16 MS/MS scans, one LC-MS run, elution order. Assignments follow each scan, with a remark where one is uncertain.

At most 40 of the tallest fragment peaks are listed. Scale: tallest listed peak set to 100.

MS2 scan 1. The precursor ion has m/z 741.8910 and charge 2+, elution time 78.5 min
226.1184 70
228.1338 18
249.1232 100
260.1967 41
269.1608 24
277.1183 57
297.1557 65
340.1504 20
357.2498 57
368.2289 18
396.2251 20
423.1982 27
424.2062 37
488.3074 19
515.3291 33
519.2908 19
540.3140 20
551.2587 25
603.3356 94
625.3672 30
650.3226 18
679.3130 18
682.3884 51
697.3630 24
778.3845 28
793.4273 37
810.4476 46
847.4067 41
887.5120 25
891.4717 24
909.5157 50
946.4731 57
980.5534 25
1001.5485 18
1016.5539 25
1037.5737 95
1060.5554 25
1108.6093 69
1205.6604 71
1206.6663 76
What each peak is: y(2) +IK at 260.1967, y(4) +EV at 488.3074, y(5) +H at 625.3672, y(6) +G at 682.3884, y(7) +Q at 810.4476, y(8) +V at 909.5157, y(9) +A at 980.5534, y(10) +G at 1037.5737, y(10)++ at 519.2908, y(11) +A at 1108.6093, y(12) +P at 1205.6604, y(12)++ at 603.3356, b(2) +FE at 277.1183, y(7)-NH3 at 793.4273, a(2) at 249.1232, internal PAG at 226.1184, internal VQ at 228.1338, internal PAGA at 297.1557, internal PAGAV at 396.2251, internal GHEV at 423.1982, y(12) iso1 at 1206.6663
Call: FEPAGAVQGHEVIK picked at isotope +1
Confidence: 99%

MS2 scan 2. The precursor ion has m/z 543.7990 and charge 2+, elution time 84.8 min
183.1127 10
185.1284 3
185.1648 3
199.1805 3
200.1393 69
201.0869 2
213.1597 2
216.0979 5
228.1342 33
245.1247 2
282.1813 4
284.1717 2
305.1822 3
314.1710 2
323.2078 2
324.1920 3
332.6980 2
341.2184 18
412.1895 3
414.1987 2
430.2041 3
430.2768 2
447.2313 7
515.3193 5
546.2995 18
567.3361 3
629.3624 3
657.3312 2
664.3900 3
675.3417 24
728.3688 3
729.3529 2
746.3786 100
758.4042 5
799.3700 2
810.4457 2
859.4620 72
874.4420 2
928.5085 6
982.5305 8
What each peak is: y(4) at 447.2313, y(5) +V at 546.2995, y(6) +E at 675.3417, y(7) +A at 746.3786, y(8) +I at 859.4620, b(2) +NL at 228.1342, b(3) +I at 341.2184, y(2)-NH3 at 245.1247, y(4)-NH3 at 430.2041, y(6)-H2O at 657.3312, y(7)-H2O at 728.3688, y(7)-NH3 at 729.3529, b(3)-H2O at 323.2078, b(3)-NH3 at 324.1920, a(2) at 200.1393, internal IA at 185.1284, internal AE at 201.0869, internal IAE at 314.1710, internal AEVN at 414.1987
Call: NLIAEVNASR
Confidence: 99%

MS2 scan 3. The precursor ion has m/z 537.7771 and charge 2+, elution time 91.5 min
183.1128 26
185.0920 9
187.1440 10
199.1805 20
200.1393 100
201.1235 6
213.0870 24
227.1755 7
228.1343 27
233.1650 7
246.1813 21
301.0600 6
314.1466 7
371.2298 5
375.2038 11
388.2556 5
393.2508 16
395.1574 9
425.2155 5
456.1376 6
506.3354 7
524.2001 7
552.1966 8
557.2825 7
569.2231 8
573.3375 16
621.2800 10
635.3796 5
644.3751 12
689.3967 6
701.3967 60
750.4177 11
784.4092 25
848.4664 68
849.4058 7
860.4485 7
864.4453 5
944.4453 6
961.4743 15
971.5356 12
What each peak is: y(2) +VK at 246.1813, y(3) +F at 393.2508, y(4) +L at 506.3354, y(5) +E at 635.3796, y(8) +NDN[Ammonia-loss] at 961.4743, b(2) +LN at 228.1343, b(5) +DN[Ammonia-loss]E at 569.2231, y(8)-NH3 at 944.4453, b(5)-NH3 at 552.1966, a(2) at 200.1393, internal NDN[Ammonia-loss]E at 456.1376
Call: LNDN[Ammonia-loss]ELFVK
Confidence: 45%
Close rivals: LN[Ammonia-loss]DNELFVK, 25%; none of these, 30%

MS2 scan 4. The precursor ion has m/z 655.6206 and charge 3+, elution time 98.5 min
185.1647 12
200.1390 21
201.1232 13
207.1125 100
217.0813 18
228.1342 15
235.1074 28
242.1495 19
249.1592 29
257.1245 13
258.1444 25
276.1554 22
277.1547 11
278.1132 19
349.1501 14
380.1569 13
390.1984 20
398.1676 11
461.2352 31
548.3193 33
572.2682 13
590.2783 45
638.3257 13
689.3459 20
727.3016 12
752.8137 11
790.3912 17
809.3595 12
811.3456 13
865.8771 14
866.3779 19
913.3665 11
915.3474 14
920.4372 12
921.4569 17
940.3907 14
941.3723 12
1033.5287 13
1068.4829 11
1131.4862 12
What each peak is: y(2) +EK at 276.1554, y(3) +N at 390.1984, y(4) +A at 461.2352, y(5) +E at 590.2783, y(6) +V at 689.3459, y(7) +T at 790.3912, y(15)++ at 865.8771, b(2) +AY at 235.1074, b(3) +N at 349.1501, b(6) +LQD[Cation:Na] at 727.3016, b(8) +EG at 913.3665, y(2)-H2O at 258.1444, y(5)-H2O at 572.2682, a(2) at 207.1125, internal NL-CO at 200.1390, internal TV at 201.1232, internal DT at 217.0813, internal NL at 228.1342, internal LQ at 242.1495, internal YN at 278.1132, y(15)++ iso1 at 866.3779
Call: AYNLQDEGFDTVEANEK and a sodium ion in place of a proton (+21.982 Da), position not fixed by the fragments
Confidence: 90%

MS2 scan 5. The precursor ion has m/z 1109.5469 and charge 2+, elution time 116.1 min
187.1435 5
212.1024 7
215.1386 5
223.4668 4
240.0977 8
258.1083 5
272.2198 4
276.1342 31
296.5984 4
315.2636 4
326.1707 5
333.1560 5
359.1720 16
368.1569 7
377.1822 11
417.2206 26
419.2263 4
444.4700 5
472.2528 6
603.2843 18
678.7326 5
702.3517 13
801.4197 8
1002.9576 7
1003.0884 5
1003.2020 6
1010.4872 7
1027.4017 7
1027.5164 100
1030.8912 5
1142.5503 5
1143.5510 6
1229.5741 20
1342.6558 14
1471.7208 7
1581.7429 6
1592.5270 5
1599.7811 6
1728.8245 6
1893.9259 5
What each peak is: y(3) +QNR at 417.2206, y(5) +AD at 603.2843, y(6) +V at 702.3517, y(7) +V at 801.4197, y(9) +PE at 1027.5164, y(10) +D at 1142.5503, y(11) +S at 1229.5741, y(12) +L at 1342.6558, b(2) +FQ at 276.1342, b(3) +T at 377.1822, y(9)-NH3 at 1010.4872, y(14)-NH3 at 1581.7429, b(3)-H2O at 359.1720, b(4)-H2O at 472.2528, internal TI-CO at 187.1435, internal TI at 215.1386, internal EQ-H2O at 240.0977, internal EQ at 258.1083, internal PEV at 326.1707, y(10) iso1 at 1143.5510
Call: FQTIEQQLSDPEVVADQNR picked at isotope +1
Confidence: 90%
Close rivals: FQTIEQQ[Deamidated]LSDPEVVADQNR, 10%

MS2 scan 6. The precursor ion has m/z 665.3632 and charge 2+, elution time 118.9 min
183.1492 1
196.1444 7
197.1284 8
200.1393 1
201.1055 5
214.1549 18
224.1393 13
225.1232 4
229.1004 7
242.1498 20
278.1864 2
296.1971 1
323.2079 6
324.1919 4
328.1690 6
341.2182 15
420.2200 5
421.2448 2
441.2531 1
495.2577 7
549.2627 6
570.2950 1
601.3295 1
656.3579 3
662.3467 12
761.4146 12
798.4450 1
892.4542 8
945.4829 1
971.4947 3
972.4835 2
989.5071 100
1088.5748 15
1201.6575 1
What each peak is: y(4) at 420.2200, y(5) +E at 549.2627, y(6) +I at 662.3467, y(7) +V at 761.4146, y(8) +M at 892.4542, y(9) +P at 989.5071, y(9)++ at 495.2577, y(10) +V at 1088.5748, y(11) +L at 1201.6575, y(11)++ at 601.3295, b(2) +QL at 242.1498, b(3) +V at 341.2182, y(9)-H2O at 971.4947, y(9)-NH3 at 972.4835, b(2)-H2O at 224.1393, b(2)-NH3 at 225.1232, b(3)-H2O at 323.2079, b(3)-NH3 at 324.1919, b(4)-NH3 at 421.2448, a(2) at 214.1549, parent-H2O++ at 656.3579, internal VP at 197.1284, internal PM-CO at 201.1055, internal PM at 229.1004, internal VPM at 328.1690, internal LVPM at 441.2531, internal PMVIE at 570.2950
Call: QLVPMVIETSGR
Confidence: 99%

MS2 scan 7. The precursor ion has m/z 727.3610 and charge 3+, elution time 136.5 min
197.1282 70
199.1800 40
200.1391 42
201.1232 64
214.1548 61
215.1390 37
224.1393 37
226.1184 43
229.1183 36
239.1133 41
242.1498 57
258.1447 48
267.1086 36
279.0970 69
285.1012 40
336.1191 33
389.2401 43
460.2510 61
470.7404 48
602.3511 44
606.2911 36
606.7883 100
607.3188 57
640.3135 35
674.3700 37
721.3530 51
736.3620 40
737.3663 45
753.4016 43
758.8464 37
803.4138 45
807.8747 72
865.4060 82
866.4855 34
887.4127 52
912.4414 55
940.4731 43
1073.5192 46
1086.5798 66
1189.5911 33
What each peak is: y(3) +IEK at 389.2401, y(6) +LGD at 674.3700, y(7) +E at 803.4138, y(8) +H at 940.4731, y(8)++ at 470.7404, b(2) +QL at 242.1498, y(2)-H2O at 258.1447, b(2)-H2O at 224.1393, b(16)-NH3++ at 887.4127, a(2) at 214.1548, parent-NH3+++ at 721.3530
Call: QLLTHM[Oxidation]LADAEHELGDIEK picked at isotope +1
Confidence: 85%
Close rivals: none of these, 15%

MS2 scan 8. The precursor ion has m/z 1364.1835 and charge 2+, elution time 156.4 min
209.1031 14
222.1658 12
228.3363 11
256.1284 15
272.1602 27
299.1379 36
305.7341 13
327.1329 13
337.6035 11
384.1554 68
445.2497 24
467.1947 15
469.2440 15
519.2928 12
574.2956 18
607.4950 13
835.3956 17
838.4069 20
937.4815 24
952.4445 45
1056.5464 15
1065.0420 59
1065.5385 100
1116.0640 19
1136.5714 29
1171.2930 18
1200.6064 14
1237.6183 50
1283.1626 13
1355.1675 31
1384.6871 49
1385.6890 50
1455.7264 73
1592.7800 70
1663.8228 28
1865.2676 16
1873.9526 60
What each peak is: y(4) at 445.2497, y(5) +E at 574.2956, y(7) +YT at 838.4069, y(8) +N at 952.4445, y(9) +I at 1065.5385, y(10) +A at 1136.5714, y(11) +T at 1237.6183, y(12) +F at 1384.6871, y(13) +A at 1455.7264, y(14) +H at 1592.7800, y(15) +A at 1663.8228, y(17) +PL at 1873.9526, y(17)++ at 937.4815, y(20)++ +PGT at 1065.0420, y(23)++ +GIT at 1200.6064, b(2) +YY at 327.1329, b(3) +G at 384.1554, b(8)-H2O at 835.3956, a(2) at 299.1379, parent-NH3++ at 1355.1675, internal AH at 209.1031, internal TPG at 256.1284, internal GIT at 272.1602, y(12) iso1 at 1385.6890
Call: YYGITPGTPLAHAFTAINYTEAAQR picked at isotope +1
Confidence: 99%

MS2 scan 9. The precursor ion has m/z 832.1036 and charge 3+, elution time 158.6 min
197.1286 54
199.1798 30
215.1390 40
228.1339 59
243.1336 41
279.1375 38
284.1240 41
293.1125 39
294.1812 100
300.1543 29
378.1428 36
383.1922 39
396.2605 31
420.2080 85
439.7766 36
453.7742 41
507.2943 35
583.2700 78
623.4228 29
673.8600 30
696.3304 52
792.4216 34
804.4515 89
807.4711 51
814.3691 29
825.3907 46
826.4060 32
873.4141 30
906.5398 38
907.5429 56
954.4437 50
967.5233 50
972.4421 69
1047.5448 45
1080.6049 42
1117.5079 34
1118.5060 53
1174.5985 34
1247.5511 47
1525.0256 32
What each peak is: y(4) at 420.2080, y(5) +Y at 583.2700, y(7) +LE at 825.3907, y(8) +E at 954.4437, y(9) +Y at 1117.5079, b(8) at 807.4711, b(9) +V at 906.5398, b(9)++ at 453.7742, internal PAD at 284.1240, internal PADV at 383.1922, internal PGKL at 396.2605, b(9) iso1 at 907.5429, y(9) iso1 at 1118.5060
Call: KPGKLPADVVQLEYELEYGTDK picked at isotope +2
Confidence: 90%

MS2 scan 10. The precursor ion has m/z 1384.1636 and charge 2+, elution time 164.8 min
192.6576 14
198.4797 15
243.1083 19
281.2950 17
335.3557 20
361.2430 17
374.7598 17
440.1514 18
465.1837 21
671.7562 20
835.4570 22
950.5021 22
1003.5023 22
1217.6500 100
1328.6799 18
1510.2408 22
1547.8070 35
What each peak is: y(7) at 835.4570, y(8) +D at 950.5021, y(11) +PGL at 1217.6500, y(14) +TTQ at 1547.8070, b(2) +NQ at 243.1083, y(12)-NH3 at 1328.6799
Call: NQGIDSGM[Oxidation]ASELTTQPGLDEIFALSR picked at isotope +1
Confidence: 60%
Close rivals: none of these, 40%

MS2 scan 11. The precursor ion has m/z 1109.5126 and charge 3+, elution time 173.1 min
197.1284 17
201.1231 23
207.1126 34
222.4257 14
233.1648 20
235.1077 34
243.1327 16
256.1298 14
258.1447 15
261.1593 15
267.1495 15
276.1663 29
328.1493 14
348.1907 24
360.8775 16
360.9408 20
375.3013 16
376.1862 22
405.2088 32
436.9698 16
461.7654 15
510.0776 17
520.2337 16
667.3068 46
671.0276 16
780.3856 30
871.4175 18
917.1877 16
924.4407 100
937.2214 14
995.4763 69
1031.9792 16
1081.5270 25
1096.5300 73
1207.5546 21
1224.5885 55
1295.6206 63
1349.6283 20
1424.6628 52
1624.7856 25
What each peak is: y(2) +TR at 276.1663, y(3) +E at 405.2088, y(4) +D at 520.2337, y(5) +F at 667.3068, y(6) +L at 780.3856, y(8) +GS at 924.4407, y(9) +A at 995.4763, y(10) +T at 1096.5300, y(11) +Q at 1224.5885, y(12) +A at 1295.6206, y(13) +E at 1424.6628, y(15) +SI at 1624.7856, b(2) +SF at 235.1077, b(3) +L at 348.1907, y(11)-NH3 at 1207.5546, y(27)-H2O++ at 1349.6283, a(2) at 207.1126, internal SI at 201.1231, internal FL-CO at 233.1648, internal IE at 243.1327, internal SPA at 256.1298, internal GSL at 258.1447, internal FL at 261.1593, internal LFD at 376.1862
Call: SFLFDAYSPAMAGGTGQSIEAQTAGSLFDETR picked at isotope +1
Confidence: 75%
Close rivals: SFLFDAYSPAMAGGTGQ[Deamidated]SIEAQTAGSLFDETR, 10%

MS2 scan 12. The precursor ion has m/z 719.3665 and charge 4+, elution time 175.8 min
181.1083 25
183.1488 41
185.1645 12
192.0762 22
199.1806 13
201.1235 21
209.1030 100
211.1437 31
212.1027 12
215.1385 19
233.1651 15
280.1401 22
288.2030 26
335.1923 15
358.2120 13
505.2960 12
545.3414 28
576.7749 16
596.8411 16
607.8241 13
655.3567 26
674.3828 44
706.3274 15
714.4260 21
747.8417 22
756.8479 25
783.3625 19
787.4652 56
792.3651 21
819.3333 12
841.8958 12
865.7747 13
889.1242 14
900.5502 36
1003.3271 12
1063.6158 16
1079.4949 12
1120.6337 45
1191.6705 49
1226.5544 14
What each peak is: y(2) +LR at 288.2030, y(4) +KE at 545.3414, y(5) +E at 674.3828, y(6) +I at 787.4652, y(7) +L at 900.5502, y(8) +Y at 1063.6158, y(9) +G at 1120.6337, y(10) +A at 1191.6705, y(24)+++ at 889.1242, b(2) +AH at 209.1030, b(3) +A at 280.1401, b(11)++ at 576.7749, b(13)++ +MQ at 706.3274, b(14)++ +T at 756.8479, b(15)++ +A at 792.3651, b(16)++ +V at 841.8958, b(14)-H2O++ at 747.8417, b(15)-H2O++ at 783.3625, a(2) at 181.1083, internal IT at 215.1385
Call: AHASTEGITHFMQTAVAGYLIEKELR picked at isotope +1
Confidence: 90%

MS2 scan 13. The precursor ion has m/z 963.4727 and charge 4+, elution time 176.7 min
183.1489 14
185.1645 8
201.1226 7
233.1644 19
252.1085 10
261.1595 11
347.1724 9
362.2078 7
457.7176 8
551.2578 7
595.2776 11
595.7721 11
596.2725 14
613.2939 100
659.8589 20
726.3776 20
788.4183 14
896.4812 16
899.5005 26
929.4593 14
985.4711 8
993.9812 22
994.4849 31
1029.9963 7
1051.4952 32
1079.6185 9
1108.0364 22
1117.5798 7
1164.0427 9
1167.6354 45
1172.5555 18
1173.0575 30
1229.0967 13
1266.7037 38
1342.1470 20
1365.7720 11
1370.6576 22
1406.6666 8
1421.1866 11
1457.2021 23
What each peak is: y(7) at 788.4183, y(11)++ at 659.8589, y(15)++ at 929.4593, y(16)++ +E at 993.9812, y(17)++ +D at 1051.4952, y(18)++ +L at 1108.0364, y(19)++ +E at 1172.5555, y(20)++ +L at 1229.0967, y(22)++ +PE at 1342.1470, y(23)++ +G at 1370.6576, y(24)++ +T at 1421.1866, b(2) +IF at 261.1595, b(3) +T at 362.2078, y(16)-NH3++ at 985.4711, y(19)-NH3++ at 1164.0427, a(2) at 233.1644, y(16)++ iso1 at 994.4849, y(19)++ iso1 at 1173.0575
Call: IFTAMGFGIATGPELELDEYNFDRLNFPPNHPAR picked at isotope +1
Confidence: 90%

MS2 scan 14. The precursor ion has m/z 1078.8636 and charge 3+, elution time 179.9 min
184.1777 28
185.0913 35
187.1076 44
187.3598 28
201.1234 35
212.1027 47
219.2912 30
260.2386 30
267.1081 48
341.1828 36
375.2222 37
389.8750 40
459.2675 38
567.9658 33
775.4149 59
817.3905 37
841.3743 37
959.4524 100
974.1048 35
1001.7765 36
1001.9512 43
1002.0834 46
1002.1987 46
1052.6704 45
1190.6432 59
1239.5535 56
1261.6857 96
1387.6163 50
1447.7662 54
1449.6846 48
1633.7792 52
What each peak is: y(3) +VEK at 375.2222, y(7) at 775.4149, y(12) at 1449.6846, y(14) +PS at 1633.7792, y(14)++ at 817.3905, b(9) at 959.4524
Call: IAGM[Oxidation]LLDDNPLFGINPSAYYNYSEAIVEK picked at isotope +1
Confidence: 60%
Close rivals: none of these, 40%

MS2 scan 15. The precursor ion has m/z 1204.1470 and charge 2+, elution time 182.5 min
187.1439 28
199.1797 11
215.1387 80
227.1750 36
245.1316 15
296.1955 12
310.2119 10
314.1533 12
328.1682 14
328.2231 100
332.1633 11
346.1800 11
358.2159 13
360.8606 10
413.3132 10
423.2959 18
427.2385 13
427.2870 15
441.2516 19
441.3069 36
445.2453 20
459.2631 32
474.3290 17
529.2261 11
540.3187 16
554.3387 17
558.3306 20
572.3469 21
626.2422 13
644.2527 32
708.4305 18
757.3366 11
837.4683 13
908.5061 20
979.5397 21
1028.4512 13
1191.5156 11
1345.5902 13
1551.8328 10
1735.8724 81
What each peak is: y(4) at 474.3290, y(6) +YA at 708.4305, y(7) +E at 837.4683, y(8) +A at 908.5061, y(9) +A at 979.5397, y(16) at 1735.8724, b(2) +TL at 215.1387, b(3) +L at 328.2231, b(4) +I at 441.3069, b(5) +M at 572.3469, b(3)-H2O at 310.2119, b(4)-H2O at 423.2959, b(5)-H2O at 554.3387, a(2) at 187.1439, a(4) at 413.3132, internal LL-CO at 199.1797, internal LL at 227.1750, internal IM at 245.1316, internal MVP at 328.1682, internal LIM at 358.2159, internal IMVP at 441.2516, internal PSNTE at 529.2261, internal PSNTED at 644.2527
Call: TLLIMVPSNTEDIAAEYATLLK picked at isotope +1
Confidence: 90%

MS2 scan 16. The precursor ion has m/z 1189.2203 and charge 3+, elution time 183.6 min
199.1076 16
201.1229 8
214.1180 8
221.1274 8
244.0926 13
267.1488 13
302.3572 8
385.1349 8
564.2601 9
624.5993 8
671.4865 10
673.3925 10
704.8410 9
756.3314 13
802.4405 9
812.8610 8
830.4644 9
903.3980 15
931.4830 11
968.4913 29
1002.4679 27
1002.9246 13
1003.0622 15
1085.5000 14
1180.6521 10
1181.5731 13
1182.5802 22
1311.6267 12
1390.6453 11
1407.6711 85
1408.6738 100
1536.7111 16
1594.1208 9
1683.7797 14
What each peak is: y(6) at 673.3925, y(7) +E at 802.4405, y(8) +E at 931.4830, y(10) +SY at 1181.5731, y(12) +PE at 1407.6711, y(13) +E at 1536.7111, y(14) +F at 1683.7797, b(2) +VN at 214.1180, b(6) at 756.3314, b(7) +F at 903.3980, b(8) +V at 1002.4679, y(12)-NH3 at 1390.6453, b(9)-H2O at 1085.5000, internal VT at 201.1229, y(10) iso1 at 1182.5802, y(12) iso1 at 1408.6738
Call: VNFEHEFVTFSSYFFFEPESYEEEAVAKR picked at isotope +1
Confidence: 90%

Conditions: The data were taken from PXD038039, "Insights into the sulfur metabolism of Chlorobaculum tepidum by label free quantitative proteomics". The sample was sourced from Chlorobaculum tepidum TLS. Experimental condition: material: whole cell lysate; time: 20 hours post incubation. The protease used was trypsin. The fragmentation method was HCD.